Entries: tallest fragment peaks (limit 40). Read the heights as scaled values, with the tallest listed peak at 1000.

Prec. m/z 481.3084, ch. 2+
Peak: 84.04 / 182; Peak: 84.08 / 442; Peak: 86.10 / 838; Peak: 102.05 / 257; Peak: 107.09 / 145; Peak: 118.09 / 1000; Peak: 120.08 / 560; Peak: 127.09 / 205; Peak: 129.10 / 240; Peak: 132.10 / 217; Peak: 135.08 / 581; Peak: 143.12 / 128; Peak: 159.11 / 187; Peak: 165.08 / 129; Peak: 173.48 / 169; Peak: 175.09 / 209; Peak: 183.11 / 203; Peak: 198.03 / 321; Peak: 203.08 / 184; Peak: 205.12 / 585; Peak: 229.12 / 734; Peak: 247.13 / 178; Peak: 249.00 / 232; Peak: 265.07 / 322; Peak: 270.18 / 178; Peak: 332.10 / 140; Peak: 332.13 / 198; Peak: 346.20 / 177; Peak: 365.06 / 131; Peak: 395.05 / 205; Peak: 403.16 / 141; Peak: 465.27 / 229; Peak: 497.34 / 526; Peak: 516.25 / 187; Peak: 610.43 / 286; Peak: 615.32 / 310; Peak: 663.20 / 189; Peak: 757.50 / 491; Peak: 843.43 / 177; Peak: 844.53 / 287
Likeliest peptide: KVLGVLFSV
Est. probability: 99%
Alternative assignments: none
Modifications: none | Chemical formula: C47H80N10O11 | Share of listed intensity explained: 45% | Backbone bonds with an ion: 4 of 8 | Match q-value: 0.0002 | Protein: H(+)/Cl(-) exchange transporter 6 (CLCN6, P51797) | Organism: Homo sapiens | Neutral mass: 960.602 Da | Order not shown by the fragments: K1-V5
Fragment assignments: 84.08 -> imm. K-NH3, 86.10 -> imm. L/I, 118.09 -> y1, 120.08 -> imm. F, 205.12 -> y2, 270.18 -> internal VLG, 465.27 -> y4, 497.34 -> b5, 610.43 -> b6, 757.50 -> b7, 844.53 -> b8

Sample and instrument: The sample was prepared from Homo sapiens. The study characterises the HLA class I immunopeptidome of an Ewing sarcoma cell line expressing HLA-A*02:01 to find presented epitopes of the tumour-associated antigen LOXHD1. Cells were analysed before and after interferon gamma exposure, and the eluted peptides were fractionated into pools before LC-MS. The sample: run type: fraction series; strain: SK-N-MC expressing HLA-A*02:01; material: cells; health: Ewing sarcoma; treatment: interferon gamma; dose: 100 IU/mL; time: 24 h; extract: HLA class I peptides (bb7.2 immunoprecipitation); fraction: 5. Take into account that no protease digestion was applied to these peptides. Fragmentation: HCD; instrument: Orbitrap Fusion.